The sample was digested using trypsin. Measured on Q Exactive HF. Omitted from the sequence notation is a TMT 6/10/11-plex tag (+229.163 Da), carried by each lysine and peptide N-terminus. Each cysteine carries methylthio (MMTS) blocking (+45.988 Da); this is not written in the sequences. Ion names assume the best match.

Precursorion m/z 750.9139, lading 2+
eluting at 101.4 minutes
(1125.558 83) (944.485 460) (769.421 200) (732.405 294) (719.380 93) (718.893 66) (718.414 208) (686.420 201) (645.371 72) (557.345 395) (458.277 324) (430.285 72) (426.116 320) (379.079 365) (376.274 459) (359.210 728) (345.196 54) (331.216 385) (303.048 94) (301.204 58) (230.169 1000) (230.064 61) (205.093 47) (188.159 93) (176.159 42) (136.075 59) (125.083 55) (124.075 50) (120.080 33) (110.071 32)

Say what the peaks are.
376.274 = y1; 645.371 = y4; 732.405 = y5; 944.485 = y7; 359.210 = b1; 458.277 = b2; 557.345 = b3; 769.421 = b5; 1125.558 = b9; 331.216 = a1; 430.285 = a2; 230.169 = whole tag

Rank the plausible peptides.
EVVPDSPGDK
Chance of being right: 0.99

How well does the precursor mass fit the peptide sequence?
m/z (calc) = 750.9191; error = -7.0 ppm.